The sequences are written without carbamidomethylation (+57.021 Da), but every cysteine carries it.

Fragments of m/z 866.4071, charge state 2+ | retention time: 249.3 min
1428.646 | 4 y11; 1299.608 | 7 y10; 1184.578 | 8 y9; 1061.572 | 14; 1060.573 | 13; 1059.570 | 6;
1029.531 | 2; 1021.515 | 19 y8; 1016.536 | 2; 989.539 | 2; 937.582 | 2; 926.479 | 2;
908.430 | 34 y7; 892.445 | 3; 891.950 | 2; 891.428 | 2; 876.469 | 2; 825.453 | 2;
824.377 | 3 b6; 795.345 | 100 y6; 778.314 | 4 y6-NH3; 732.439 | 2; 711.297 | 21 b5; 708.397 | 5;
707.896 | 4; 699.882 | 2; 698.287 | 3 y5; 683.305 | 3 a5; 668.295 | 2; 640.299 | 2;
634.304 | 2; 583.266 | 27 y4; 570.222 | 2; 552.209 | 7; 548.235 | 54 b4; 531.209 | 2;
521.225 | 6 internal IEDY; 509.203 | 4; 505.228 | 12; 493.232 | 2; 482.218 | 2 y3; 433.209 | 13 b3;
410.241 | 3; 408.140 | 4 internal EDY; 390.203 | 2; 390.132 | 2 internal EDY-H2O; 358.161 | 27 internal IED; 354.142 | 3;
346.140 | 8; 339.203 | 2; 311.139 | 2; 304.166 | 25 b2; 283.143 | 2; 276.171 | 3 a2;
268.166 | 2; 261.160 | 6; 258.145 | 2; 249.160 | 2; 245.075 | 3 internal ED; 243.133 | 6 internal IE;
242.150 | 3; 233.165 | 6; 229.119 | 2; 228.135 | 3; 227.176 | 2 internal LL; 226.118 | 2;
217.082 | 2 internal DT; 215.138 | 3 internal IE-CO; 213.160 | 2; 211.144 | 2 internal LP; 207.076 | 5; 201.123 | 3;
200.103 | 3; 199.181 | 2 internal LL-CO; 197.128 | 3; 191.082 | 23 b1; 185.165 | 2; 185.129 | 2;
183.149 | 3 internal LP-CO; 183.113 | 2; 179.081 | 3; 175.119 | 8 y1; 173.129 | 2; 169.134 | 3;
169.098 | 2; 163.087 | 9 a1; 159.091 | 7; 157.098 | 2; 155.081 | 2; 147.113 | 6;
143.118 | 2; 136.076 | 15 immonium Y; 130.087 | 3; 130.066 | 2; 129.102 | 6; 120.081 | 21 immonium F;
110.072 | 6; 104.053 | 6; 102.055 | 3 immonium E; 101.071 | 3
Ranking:
1. (+43.01)-FIEDYLLPDTCFR 0.99
Modifications: carbamylation on the N-terminus; Calculated mass: 1730.7974 Da; Error: +1.3 ppm; Intensity explained: 68%; Taxon: Homo sapiens; Neutral mass: 1730.800 Da; Residues the ladder does not order: C11-F12

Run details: Organism of origin: Homo sapiens. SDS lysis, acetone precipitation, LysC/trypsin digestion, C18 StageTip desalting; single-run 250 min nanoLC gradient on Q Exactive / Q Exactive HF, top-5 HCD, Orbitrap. Conditions of this sample: material: cell line; strain: KURAMOCHI. The digest was prepared with trypsin. Precursors were fragmented using HCD.